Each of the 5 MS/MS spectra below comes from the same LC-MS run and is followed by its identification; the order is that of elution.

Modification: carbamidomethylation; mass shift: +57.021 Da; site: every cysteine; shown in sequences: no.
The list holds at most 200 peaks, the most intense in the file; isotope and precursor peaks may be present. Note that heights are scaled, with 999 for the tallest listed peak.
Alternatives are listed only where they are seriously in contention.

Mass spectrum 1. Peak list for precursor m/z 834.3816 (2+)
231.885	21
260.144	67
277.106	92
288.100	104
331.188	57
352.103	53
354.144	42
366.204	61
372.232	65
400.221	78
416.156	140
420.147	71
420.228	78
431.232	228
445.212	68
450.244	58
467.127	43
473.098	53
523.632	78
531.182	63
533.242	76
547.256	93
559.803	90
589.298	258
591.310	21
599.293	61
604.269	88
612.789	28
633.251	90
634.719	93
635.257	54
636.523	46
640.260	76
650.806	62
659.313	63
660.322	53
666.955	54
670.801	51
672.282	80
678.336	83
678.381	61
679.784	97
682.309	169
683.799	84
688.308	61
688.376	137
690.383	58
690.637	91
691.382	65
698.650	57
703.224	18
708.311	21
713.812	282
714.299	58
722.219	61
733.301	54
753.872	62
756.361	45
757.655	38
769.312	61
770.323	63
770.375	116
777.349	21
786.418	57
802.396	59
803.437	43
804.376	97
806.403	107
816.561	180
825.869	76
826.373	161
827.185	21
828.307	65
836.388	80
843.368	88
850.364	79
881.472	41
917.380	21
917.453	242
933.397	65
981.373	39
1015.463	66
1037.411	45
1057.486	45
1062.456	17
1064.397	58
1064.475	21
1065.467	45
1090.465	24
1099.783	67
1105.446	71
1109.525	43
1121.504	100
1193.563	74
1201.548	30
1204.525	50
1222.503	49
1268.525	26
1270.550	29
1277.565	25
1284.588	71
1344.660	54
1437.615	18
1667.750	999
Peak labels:
| m/z | ion |
|---|---|
| 431.23 | y5 |
| 589.30 | y7 |
| 688.38 | y8 |
| 917.45 | y10 |
| 1064.48 | y11 |
| 1121.50 | y12 |
| 1268.53 | y13 |
| 713.81 | y15++ |
| 400.22 | b5 |
| 547.26 | b6 |
| 604.27 | b7 |
| 733.30 | b8-H2O |
| 825.87 | precursor-NH3++ |
| 1667.75 | precursor |
| 352.10 | M(+15.99)GM(+15.99) internal |
| 467.13 | M(+15.99)GM(+15.99)D internal |
Candidates:
1. GALSAM(+15.99)GM(+15.99)DNVSAAGAGR (confidence 0.90)
Mass error: +5.0 ppm; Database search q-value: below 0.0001; Order not fixed by the main ion series: G1-L3, S4-A5, D9-N10, S12-A13, A14-R18

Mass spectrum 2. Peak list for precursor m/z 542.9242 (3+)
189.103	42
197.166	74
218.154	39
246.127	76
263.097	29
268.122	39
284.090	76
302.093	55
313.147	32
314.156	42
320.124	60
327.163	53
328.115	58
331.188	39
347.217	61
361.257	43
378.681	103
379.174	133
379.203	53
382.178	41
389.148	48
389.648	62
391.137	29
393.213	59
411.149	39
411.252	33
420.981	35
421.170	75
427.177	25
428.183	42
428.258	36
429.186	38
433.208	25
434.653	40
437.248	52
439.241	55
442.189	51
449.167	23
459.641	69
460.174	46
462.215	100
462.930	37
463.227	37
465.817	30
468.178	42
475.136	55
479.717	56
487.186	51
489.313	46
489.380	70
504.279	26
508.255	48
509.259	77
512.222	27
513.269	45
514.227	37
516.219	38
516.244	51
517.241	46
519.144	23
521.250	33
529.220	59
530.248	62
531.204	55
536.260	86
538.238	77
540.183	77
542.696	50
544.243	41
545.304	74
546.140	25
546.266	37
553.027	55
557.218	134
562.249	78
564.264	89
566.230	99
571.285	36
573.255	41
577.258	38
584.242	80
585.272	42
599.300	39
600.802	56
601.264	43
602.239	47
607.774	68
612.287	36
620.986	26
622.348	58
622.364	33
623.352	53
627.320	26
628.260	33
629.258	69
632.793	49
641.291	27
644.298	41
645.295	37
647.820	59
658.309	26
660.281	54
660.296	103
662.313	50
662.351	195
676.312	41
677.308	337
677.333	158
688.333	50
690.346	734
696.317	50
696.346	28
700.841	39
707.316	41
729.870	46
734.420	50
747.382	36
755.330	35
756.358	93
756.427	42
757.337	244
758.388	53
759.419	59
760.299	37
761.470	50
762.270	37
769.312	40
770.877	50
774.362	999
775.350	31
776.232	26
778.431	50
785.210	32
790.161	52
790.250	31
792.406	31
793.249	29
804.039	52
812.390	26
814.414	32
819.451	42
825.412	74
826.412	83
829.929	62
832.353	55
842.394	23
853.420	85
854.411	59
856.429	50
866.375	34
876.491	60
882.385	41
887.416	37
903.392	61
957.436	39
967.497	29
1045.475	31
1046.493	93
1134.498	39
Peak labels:
| m/z | ion |
|---|---|
| 218.15 | y2 |
| 462.22 | y4 |
| 677.31 | y6 |
| 774.36 | y7 |
| 428.26 | b4 |
| 690.35 | b6 |
| 853.42 | b7 |
| 660.28 | y6-NH3 |
| 756.36 | y7-H2O |
| 757.34 | y7-NH3 |
| 378.68 | y7-H2O++ |
| 379.17 | y7-NH3++ |
| 1046.49 | b9-H2O |
| 696.32 | b12-H2O++ |
| 662.35 | a6 |
| 825.41 | a7 |
| 449.17 | GEDF internal |
| 557.22 | PNTDE internal |
| 628.26 | PNTDEA internal |
Candidates:
1. KLGEDFYPNTDEAK (confidence 0.90)
Mass error: -4.0 ppm; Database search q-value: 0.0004; Order not fixed by the main ion series: K1-E4, D5-F6, N9-T10, D11-E12, A13-K14

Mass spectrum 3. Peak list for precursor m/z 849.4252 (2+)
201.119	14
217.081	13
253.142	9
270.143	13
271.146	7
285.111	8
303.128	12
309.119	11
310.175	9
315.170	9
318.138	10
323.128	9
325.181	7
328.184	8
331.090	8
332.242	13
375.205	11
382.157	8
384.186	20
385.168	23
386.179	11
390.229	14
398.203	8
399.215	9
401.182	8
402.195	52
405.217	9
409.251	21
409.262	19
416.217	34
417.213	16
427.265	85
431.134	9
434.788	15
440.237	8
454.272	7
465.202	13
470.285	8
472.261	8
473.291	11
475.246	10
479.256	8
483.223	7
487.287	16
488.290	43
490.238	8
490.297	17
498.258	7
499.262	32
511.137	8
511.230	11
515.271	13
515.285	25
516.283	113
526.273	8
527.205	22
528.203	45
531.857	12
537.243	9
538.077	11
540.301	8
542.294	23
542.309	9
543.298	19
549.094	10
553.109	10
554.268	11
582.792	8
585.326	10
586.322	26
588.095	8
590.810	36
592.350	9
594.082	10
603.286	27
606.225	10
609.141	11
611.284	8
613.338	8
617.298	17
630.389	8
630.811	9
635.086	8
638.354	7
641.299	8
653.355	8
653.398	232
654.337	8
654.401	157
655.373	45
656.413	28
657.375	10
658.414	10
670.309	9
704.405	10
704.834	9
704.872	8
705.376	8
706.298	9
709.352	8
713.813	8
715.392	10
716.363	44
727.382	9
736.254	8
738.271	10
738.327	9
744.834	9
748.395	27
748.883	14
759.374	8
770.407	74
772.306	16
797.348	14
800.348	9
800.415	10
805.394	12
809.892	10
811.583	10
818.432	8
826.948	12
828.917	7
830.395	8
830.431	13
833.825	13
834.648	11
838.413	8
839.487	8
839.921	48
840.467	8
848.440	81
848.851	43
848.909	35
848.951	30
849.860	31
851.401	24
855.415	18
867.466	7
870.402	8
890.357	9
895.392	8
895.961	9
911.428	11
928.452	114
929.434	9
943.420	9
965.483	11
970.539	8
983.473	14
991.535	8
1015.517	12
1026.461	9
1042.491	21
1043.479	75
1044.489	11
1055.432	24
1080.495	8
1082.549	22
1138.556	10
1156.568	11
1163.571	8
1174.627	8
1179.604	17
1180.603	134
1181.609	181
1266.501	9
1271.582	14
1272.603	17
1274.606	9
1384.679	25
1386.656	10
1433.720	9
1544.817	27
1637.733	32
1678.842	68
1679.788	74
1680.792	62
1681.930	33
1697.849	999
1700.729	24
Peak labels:
| m/z | ion |
|---|---|
| 603.29 | y6 |
| 716.36 | y7 |
| 928.45 | y9 |
| 1043.48 | y10 |
| 1156.57 | y11 |
| 1271.58 | y12 |
| 1384.68 | y13 |
| 427.27 | b4 |
| 542.29 | b5 |
| 655.37 | b6 |
| 770.41 | b7 |
| 867.47 | b8 |
| 911.43 | y9-NH3 |
| 1026.46 | y10-NH3 |
| 1138.56 | y11-H2O |
| 409.25 | b4-H2O |
| 638.35 | b6-NH3 |
| 1697.85 | precursor |
| 1044.49 | y10 13C |
Candidates:
1. GQKIDLDPDIENGAGR (confidence 0.90)
Mass error: -1.3 ppm; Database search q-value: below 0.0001; Order not fixed by the main ion series: G1-K3, E11-R16

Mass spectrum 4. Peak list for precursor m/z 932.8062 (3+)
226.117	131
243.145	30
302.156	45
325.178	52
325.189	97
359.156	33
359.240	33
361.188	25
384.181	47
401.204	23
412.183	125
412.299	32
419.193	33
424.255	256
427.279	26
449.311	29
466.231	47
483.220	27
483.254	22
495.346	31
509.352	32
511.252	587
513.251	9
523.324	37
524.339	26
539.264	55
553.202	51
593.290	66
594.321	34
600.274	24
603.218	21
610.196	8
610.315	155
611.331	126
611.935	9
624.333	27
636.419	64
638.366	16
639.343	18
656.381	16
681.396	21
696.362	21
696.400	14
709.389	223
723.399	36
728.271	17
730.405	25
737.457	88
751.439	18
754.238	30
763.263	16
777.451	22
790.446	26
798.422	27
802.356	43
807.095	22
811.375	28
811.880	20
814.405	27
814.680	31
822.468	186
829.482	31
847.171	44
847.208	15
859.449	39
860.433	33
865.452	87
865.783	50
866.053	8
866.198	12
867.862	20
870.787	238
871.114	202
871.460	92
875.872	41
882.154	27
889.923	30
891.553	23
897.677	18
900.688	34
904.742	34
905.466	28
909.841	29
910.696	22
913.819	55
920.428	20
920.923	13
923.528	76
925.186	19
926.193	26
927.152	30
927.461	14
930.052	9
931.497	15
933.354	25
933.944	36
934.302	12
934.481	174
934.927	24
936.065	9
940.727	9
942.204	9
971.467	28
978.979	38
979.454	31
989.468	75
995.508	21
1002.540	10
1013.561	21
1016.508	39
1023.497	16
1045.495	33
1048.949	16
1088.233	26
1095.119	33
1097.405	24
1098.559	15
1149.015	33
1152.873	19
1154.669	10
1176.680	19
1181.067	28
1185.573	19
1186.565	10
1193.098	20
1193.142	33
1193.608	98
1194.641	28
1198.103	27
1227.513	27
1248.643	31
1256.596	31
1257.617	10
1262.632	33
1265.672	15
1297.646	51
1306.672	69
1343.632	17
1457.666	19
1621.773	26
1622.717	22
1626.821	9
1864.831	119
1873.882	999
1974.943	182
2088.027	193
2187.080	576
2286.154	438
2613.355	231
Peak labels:
| m/z | ion |
|---|---|
| 359.24 | y3 |
| 730.41 | y6 |
| 859.45 | y7 |
| 1185.57 | y9 |
| 593.29 | y9++ |
| 1256.60 | y10 |
| 1343.63 | y11 |
| 1457.67 | y12 |
| 1873.88 | y16 |
| 1974.94 | y17 |
| 2088.03 | y18 |
| 2187.08 | y19 |
| 2286.15 | y20 |
| 1193.10 | y21++ |
| 870.79 | y23+++ |
| 412.18 | b4 |
| 511.25 | b5 |
| 610.32 | b6 |
| 709.39 | b7 |
| 822.47 | b8 |
| 923.53 | b9 |
| 1176.68 | b12 |
| 802.36 | y13-NH3++ |
| 978.98 | y17-H2O++ |
| 979.45 | y17-NH3++ |
| 1248.64 | y22-NH3++ |
| 483.25 | a5 |
| 681.40 | a7 |
| 226.12 | PQ internal |
| 325.19 | PQV internal |
| 424.26 | PQVV internal |
| 523.32 | PQVVV internal |
| 871.11 | y23+++ 13C |
Candidates:
1. ADPQVVVLTPGVYNSAYYEHAYLAR (confidence 0.90)
Mass error: +1.7 ppm; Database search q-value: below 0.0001; Order not fixed by the main ion series: A1-D2, P3-Q4, P10-V12, H20-Y22, L23-R25

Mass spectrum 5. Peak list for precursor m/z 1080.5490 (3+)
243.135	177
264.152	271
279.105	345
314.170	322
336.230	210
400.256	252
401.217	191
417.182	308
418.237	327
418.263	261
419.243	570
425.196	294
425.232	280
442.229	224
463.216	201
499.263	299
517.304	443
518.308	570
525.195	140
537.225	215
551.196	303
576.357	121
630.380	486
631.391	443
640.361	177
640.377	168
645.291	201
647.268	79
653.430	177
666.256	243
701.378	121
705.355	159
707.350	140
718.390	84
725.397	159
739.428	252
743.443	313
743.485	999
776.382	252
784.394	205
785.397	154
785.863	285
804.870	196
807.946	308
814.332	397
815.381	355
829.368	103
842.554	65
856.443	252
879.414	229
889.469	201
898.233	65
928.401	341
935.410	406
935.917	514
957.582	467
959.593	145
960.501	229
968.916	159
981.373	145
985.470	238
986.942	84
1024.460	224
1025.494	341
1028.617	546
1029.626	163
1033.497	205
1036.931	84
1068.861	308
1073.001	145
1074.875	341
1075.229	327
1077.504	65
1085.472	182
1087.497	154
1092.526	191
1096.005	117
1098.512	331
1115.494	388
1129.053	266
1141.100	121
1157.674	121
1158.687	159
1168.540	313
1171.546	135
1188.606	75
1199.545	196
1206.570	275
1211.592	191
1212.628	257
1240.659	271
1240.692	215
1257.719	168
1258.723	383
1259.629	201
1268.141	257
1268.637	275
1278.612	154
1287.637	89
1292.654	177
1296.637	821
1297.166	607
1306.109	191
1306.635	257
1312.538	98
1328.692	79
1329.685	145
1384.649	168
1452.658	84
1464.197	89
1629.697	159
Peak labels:
| m/z | ion |
|---|---|
| 418.24 | y4 |
| 517.30 | y5 |
| 743.49 | y7 |
| 842.55 | y8 |
| 957.58 | y9 |
| 1028.62 | y10 |
| 1257.72 | y12 |
| 1268.14 | y25++ |
| 243.14 | b2 |
| 314.17 | b3 |
| 705.36 | b6 |
| 776.38 | b7 |
| 889.47 | b8 |
| 960.50 | b9 |
| 1384.65 | b13 |
| 935.41 | b18++ |
| 1199.55 | b23++ |
| 401.22 | y4-NH3 |
| 1240.69 | y12-NH3 |
| 1259.63 | y25-NH3++ |
| 804.87 | b16-H2O++ |
| 1033.50 | b20-H2O++ |
| 1296.64 | b25-H2O++ |
| 1074.88 | precursor-NH3+++ |
| 463.22 | ALDY internal |
| 935.92 | b18++ 13C |
| 1029.63 | y10 13C |
| 1268.64 | y25++ 13C |
Candidates:
1. IEALDYAIAHDDGQGGQDLTQADVILVGVSR (confidence 0.99)
Mass error: +4.5 ppm; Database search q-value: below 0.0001; Order not fixed by the main ion series: I1-E2, L4-Y6, H10-G13, Q14-D18, T20-Q21, G28-R31

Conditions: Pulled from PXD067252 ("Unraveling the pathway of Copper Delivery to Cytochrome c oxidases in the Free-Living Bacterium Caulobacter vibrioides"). The sample was taken from Caulobacter vibrioides NA1000. Sample conditions: strain: NA1000; material: whole cells. Digested with trypsin. The instrument in this experiment was timsTOF Pro.